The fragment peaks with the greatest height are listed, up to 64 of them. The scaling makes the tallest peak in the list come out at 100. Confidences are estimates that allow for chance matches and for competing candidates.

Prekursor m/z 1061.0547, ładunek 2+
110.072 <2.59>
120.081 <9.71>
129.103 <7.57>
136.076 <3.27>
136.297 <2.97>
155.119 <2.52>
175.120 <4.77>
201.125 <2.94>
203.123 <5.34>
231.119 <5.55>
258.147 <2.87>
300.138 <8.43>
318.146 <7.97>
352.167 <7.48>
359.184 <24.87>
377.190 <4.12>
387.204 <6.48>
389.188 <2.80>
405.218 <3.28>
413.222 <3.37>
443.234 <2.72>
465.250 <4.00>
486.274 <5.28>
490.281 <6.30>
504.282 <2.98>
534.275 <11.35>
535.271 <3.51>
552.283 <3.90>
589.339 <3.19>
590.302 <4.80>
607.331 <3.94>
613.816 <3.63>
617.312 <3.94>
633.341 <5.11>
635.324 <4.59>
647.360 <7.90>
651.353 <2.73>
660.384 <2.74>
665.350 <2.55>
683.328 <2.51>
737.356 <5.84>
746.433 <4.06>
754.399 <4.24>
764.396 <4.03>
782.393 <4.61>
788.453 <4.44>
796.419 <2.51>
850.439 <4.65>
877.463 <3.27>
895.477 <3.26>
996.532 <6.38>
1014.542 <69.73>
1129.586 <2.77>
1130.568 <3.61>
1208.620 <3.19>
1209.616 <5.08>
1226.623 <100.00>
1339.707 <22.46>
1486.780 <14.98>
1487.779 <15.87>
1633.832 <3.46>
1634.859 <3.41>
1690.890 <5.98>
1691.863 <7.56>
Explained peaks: 175.120: y1 +R; 377.190: y2 +W(+15.99); 490.281: y3 +I; 589.339: y4 +V; 660.384: y5 +A; 788.453: y6 +Q; 1014.542: y8 +PE; 1129.586: y9 +D; 1226.623: y10 +P; 613.816: y10(2+); 1339.707: y11 +L; 1486.780: y12 +F; 1633.832: y13 +F; 1690.890: y14 +G; 231.119: b2 +VM; 318.146: b3 +S; 635.324: b6 +LGF; 782.393: b7 +F; 895.477: b8 +L; 359.184: y2-H2O; 996.532: y8-H2O; 1208.620: y10-H2O; 300.138: b3-H2O; 413.222: b4-H2O; 617.312: b6-H2O; 877.463: b8-H2O; 203.123: a2; 607.331: a6; 754.399: a7; 201.125: int SL; 258.147: int SLG; 352.167: int GFF; 389.188: int MSLG; 405.218: int SLGF; 465.250: int LGFF; 486.274: int AVIW(+15.99); 120.081: imm F; 1487.779: y12 13C
Peptide matches:
* VMSLGFFLPDPEQAVIW(+15.99)R, probable, 90%
PTMs: oxidation on W17
Mass error: +8.7 ppm
Matched intensity: 77%
Source protein: Iron-sulfur cluster carrier protein (DVU_2109, Q72A88)
Protein's organism: Nitratidesulfovibrio vulgaris
Neutral mass: 2120.095 Da

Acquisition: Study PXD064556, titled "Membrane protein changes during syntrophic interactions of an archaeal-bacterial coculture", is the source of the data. Species in the dataset: Nitratidesulfovibrio vulgaris str. Hildenborough and Methanococcus maripaludis S2. The sample was digested using trypsin. Measured on Orbitrap Exploris 480 (HCD).